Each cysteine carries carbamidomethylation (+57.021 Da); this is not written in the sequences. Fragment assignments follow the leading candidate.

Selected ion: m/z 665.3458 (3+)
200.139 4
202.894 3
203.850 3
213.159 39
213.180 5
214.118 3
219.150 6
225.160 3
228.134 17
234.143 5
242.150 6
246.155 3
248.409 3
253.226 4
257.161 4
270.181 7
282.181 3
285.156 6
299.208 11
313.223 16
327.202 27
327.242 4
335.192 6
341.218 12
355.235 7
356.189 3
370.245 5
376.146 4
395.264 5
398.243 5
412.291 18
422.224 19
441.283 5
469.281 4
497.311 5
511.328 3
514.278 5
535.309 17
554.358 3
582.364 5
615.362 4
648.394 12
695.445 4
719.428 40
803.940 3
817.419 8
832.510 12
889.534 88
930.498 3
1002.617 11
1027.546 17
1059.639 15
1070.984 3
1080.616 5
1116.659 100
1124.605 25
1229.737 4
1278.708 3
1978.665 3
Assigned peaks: y2 at 246.155, y5 at 615.362, y7 at 817.419, y8 at 930.498, y9 at 1027.546, y9^2+ at 514.278, y10 at 1124.605, b3-H2O at 376.146
Leading candidate: YETLSYLPPLSDQQIAR
Conf.: 90%
Modifications: none
Formula: C90H140N22O29
Monoisotopic mass: 1993.0157 Da
Explained intensity: 10%
Bond coverage: 6 of 16
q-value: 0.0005
From protein: Ribulose bisphosphate carboxylase small subunit (cbbS, Q44178)
Residues: 10-26
Order not fixed by the main ion series: Y1-L7, S11-D12, Q13-I15, A16-R17

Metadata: Species listed for the study: Synechococcus sp. and Picosynechococcus sp. PCC 7002. Conditions of this sample: strain: PCC 7002; material: cells; medium: A+ medium, 37 °C, continuous light; treatment: biotin-phenol 2.5 mM 30 min then H2O2 10 mM 1 min (APEX2 labelling); extract: streptavidin enrichment of biotinylated proteins, on-bead trypsin digest. enzyme=trypsin. MS/MS acquired on Q Exactive HF-X. Fragment peaks have been charge-reduced to 1+ wherever their charge could be determined.